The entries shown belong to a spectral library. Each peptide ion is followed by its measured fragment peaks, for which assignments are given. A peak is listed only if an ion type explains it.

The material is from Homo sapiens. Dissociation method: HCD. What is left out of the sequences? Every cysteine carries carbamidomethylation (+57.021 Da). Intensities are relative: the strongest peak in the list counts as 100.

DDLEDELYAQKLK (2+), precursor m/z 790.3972
129.102	94	y1-H2O
136.076	36	immonium Y
147.113	31	y1
203.067	28	a2
215.139	19	int(LE-CO)
231.062	100	b2
242.187	31	y2-H2O
243.134	44	int(LE)
245.077	24	int(ED)
257.161	22	int(QK)
260.198	30	y2
328.199	20	int(AQK)
344.144	72	b3
358.161	60	int(DLE)
363.166	20	int(YAQ)
374.120	24	int(EDE)
388.292	46	y3
473.188	27	b4
499.322	19	y4-NH3
516.352	32	y4
587.388	78	y5
588.217	21	b5
717.259	28	b6
750.452	78	y6
863.534	41	y7
992.580	35	y8
1107.606	80	y9
1236.651	55	y10
Reliability: secure, 99%

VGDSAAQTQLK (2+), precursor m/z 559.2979
129.103	26	a2
130.087	10	y1-NH3
147.113	18	y1
157.097	29	b2
203.067	9	int(DS)
230.114	10	int(QT)
242.078	10	int(GDS-H2O)
260.089	9	int(GDS)
260.197	12	y2
272.125	30	b3
331.125	10	int(GDSA)
341.146	9	b4-H2O
359.156	11	b4
371.230	8	y3-NH3
388.257	10	y3
412.182	8	b5-H2O
430.193	7	b5
489.304	43	y4
550.289	7	precursor-H2O++
600.338	12	y5-NH3
617.364	32	y5
688.400	100	y6
759.438	50	y7
846.468	56	y8
961.497	40	y9
1000.513	12	y10-H2O
1018.517	99	y10
Reliability: secure, 99%

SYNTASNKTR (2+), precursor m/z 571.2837
136.075	31	immonium Y
175.119	21	y1
216.097	7	int(NT)
223.107	100	a2
251.101	16	b2
276.166	12	y2
365.151	7	b3
437.227	17	y8-H2O++
446.235	32	y8++
562.280	12	precursor-H2O++
562.772	16	precursor-NH3++
605.338	39	y5
676.375	51	y6
777.421	42	y7
874.442	15	y8-NH3
891.462	57	y8
Reliability: secure, 99%